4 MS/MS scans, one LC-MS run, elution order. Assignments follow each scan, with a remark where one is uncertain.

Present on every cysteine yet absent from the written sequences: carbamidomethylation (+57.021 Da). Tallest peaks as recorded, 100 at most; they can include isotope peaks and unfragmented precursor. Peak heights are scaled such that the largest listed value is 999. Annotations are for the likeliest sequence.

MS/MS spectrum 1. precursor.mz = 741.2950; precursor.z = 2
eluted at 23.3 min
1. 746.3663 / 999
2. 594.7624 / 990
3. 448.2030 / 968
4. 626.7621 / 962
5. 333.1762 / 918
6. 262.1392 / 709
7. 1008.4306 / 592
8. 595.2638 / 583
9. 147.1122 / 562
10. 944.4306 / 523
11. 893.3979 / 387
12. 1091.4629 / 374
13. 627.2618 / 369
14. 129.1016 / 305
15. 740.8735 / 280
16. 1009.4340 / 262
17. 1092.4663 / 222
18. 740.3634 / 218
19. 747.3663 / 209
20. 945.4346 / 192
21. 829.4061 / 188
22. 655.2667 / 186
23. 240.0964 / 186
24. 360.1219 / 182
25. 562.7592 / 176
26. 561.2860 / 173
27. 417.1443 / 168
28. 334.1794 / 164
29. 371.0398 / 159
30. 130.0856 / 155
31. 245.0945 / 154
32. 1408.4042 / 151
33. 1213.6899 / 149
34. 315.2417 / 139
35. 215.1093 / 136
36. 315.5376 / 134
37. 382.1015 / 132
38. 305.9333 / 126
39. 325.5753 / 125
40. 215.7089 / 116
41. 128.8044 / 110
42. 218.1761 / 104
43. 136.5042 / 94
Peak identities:
746.3663 → y7
594.7624 → y11-CH4SO(2+)
448.2030 → y4
626.7621 → y11(2+)
333.1762 → y3
262.1392 → y2
1008.4306 → y9
595.2638 → y11-CH4SO(2+) 13C
147.1122 → y1
944.4306 → y9-CH4SO
893.3979 → y8
1091.4629 → y10-CH4SO
627.2618 → y11(2+) 13C
129.1016 → y1-H2O
1009.4340 → y9 13C
1092.4663 → y10-CH4SO 13C
747.3663 → y7 13C
945.4346 → y9-CH4SO 13C
829.4061 → y8-CH4SO
655.2667 → y12(2+)
360.1219 → internal PM(ox)D
561.2860 → y5
417.1443 → internal GPM(ox)D
334.1794 → y3 13C
130.0856 → y1-NH3
245.0945 → internal PM(ox)
Top hit: DGGPM(ox)DM(ox)GQIDADK (secure, 99%)

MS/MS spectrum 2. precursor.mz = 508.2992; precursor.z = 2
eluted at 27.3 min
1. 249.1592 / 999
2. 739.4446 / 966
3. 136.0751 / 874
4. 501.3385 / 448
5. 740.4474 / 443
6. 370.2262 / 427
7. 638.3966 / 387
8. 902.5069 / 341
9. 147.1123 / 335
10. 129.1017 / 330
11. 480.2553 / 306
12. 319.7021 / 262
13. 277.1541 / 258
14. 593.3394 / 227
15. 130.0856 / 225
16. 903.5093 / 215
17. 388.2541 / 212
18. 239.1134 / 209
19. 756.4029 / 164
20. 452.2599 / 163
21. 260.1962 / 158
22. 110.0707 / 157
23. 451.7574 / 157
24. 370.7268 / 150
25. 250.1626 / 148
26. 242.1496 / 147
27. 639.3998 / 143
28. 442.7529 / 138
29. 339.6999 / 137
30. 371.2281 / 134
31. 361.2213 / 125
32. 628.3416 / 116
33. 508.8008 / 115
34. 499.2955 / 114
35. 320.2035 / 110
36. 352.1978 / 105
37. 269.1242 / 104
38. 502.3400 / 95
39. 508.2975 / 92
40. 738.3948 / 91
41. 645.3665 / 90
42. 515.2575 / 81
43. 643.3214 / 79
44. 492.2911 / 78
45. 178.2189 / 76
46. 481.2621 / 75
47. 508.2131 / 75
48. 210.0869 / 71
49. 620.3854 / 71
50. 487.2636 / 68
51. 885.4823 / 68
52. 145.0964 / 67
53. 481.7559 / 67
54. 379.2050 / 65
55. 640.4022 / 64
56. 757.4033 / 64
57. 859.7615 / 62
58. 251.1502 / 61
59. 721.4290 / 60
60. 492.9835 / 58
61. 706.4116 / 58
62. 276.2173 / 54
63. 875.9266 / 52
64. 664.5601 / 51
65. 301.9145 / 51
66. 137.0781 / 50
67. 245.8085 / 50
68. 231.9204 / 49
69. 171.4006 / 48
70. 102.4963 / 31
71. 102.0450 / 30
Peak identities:
249.1592 → a2
739.4446 → y6
136.0751 → imm(Y)
501.3385 → y4
740.4474 → y6 13C
370.2262 → y6(2+)
638.3966 → y5
902.5069 → y7
147.1123 → y1
129.1017 → y1-H2O
480.2553 → internal THLQ
319.7021 → y5(2+)
277.1541 → b2
130.0856 → y1-NH3
903.5093 → y7 13C
388.2541 → y3
239.1134 → internal TH
756.4029 → b6
452.2599 → y7(2+) 13C
260.1962 → y2
110.0707 → imm(H)
451.7574 → y7(2+)
370.7268 → y6(2+) 13C
250.1626 → a2 13C
242.1496 → internal LQ
639.3998 → y5 13C
442.7529 → y7-H2O(2+)
371.2281 → y6(2+) 13C2
361.2213 → y6-H2O(2+)
628.3416 → b5
508.8008 → precursor(2+) 13C
499.2955 → precursor-H2O(2+)
320.2035 → y5(2+) 13C
352.1978 → internal THL
502.3400 → y4 13C
508.2975 → precursor(2+)
738.3948 → b6-H2O
515.2575 → b4
492.2911 → internal HLQI
481.2621 → internal THLQ 13C
487.2636 → a4
885.4823 → y7-NH3
379.2050 → internal HLQ
640.4022 → y5 13C2
757.4033 → b6 13C
251.1502 → internal HL
721.4290 → y6-H2O
137.0781 → imm(Y) 13C
Top hit: LYTHLQIK (secure, 99%)

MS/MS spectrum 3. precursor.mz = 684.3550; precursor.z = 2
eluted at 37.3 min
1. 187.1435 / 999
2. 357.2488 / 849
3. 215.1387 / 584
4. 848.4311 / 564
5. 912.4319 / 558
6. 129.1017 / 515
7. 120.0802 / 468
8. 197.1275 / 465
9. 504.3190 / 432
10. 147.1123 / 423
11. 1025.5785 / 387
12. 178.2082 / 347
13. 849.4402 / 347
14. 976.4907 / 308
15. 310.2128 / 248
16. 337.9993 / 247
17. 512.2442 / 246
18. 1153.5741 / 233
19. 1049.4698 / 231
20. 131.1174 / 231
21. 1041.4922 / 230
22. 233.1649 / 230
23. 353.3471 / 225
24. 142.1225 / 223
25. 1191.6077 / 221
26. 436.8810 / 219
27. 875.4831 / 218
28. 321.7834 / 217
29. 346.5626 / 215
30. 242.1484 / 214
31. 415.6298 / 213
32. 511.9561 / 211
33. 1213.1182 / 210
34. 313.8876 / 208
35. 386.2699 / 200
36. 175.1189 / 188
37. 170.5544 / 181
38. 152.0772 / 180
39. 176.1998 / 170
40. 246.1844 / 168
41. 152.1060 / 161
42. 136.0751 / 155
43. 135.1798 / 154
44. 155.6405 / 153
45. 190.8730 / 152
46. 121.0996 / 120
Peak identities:
187.1435 → a2
357.2488 → y3
215.1387 → b2
848.4311 → y7-CH4SO
912.4319 → y7
129.1017 → y1-H2O
120.0802 → imm(F)
197.1275 → b2-H2O
504.3190 → y4
147.1123 → y1
849.4402 → y7-CH4SO 13C
976.4907 → y8-CH4SO
310.2128 → b3-H2O
1153.5741 → y9
242.1484 → internal LQ
Top hit: LTLQNM(ox)M(ox)FPLK (secure, 99%)

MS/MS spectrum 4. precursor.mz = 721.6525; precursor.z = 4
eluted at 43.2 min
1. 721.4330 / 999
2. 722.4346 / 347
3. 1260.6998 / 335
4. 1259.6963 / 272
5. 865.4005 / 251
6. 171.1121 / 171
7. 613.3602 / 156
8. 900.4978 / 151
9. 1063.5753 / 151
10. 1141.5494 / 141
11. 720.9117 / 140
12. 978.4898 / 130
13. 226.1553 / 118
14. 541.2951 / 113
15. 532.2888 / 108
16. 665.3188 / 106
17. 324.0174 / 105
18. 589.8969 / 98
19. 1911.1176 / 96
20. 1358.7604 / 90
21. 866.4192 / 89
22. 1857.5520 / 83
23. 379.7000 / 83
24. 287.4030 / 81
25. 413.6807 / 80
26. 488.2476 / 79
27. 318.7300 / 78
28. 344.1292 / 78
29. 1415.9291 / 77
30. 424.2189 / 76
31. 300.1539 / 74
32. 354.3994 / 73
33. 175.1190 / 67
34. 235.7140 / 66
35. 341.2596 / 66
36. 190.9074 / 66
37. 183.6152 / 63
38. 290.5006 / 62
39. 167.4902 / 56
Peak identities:
1260.6998 → y11 13C
1259.6963 → y11
171.1121 → b2
900.4978 → y17(2+)
1063.5753 → y9
541.2951 → internal PGSTVV
532.2888 → y9(2+)
1358.7604 → y12
Top hit: VAIIGNQFIQPGSTVVPVPYVADKDKK (uncertain, 60%)
Likely interfering peptide: VAEYLEAFDVER, charge 2, m/z 720.85; its peaks: y1 175.1190, b3 300.1539, y5 665.3188, y7 865.4005, y8 978.4898, y9 1141.5494

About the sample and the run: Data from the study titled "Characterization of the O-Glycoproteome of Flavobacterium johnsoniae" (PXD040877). The sample under study is from Flavobacterium johnsoniae UW101. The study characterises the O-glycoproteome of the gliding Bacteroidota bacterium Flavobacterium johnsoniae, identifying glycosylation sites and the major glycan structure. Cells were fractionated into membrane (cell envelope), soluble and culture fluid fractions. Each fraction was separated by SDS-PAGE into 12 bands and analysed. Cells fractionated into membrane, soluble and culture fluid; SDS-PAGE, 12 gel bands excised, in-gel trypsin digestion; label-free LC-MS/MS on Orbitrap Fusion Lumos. Proteolytic enzyme: trypsin. The spectra were recorded on Orbitrap Fusion Lumos.